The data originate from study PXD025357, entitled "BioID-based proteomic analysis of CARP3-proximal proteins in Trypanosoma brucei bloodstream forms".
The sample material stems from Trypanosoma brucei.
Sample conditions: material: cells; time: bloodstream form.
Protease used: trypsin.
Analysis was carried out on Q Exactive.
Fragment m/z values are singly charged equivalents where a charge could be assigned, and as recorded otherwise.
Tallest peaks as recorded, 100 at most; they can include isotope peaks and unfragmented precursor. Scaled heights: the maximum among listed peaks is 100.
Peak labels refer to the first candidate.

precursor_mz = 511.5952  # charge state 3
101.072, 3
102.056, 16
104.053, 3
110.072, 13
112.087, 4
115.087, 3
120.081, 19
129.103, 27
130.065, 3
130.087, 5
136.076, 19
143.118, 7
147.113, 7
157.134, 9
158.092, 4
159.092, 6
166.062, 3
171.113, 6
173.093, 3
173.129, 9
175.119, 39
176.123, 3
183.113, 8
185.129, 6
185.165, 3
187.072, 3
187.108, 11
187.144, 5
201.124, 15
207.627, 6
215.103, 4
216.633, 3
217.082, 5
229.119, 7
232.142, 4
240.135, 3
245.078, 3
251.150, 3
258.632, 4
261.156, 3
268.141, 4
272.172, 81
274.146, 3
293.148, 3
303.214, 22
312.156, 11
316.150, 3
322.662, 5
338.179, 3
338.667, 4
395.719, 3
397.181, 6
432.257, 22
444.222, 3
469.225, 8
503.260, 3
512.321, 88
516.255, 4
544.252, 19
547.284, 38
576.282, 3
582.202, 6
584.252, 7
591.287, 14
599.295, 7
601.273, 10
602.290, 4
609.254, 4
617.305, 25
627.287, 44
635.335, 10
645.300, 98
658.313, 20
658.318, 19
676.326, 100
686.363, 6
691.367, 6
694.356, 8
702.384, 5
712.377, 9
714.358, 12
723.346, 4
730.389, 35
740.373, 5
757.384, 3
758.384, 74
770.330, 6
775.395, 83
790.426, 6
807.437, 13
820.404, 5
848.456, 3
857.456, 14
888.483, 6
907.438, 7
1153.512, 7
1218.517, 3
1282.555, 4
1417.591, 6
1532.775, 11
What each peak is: y1 (175.119) | y2 (303.214) | y3 (432.257) | y3++ (216.633) | y4 (547.284) | y4++ (274.146) | y5 (676.326) | y5++ (338.667) | y6 (775.395) | y7 (888.483) | b2 (268.141) | b3 (397.181) | b4 (544.252) | b5 (645.300) | b6 (758.384) | b7 (857.456) | y1-NH3 (158.092) | y3-H2O++ (207.627) | y5-H2O (658.313) | y6-H2O (757.384) | b5-H2O (627.287) | b6-H2O (740.373) | a4 (516.255) | a5 (617.305) | a6 (730.389) | prec (1532.775) | int VE-CO (201.124) | int ED-CO (217.082) | int VE (229.119) | int ED (245.078) | immonium Q (101.072) | immonium E (102.056) | immonium R-NH3 (112.087) | immonium F (120.081) | y1 M+1 (176.123)
Best candidate: [-17.0265]-QREFTIVEDEKR
Confidence in the match: 0.99
Mods: cyclisation to pyroglutamate on the N-terminus | Calculated monoisotopic mass: 1531.7631 Da | From protein: Eukaryotic translation initiation factor 3 subunit 7-like protein (Tb06.26G9.950, Q587A3) | Location: 57-68 | Order not shown by the fragments: Q1-R2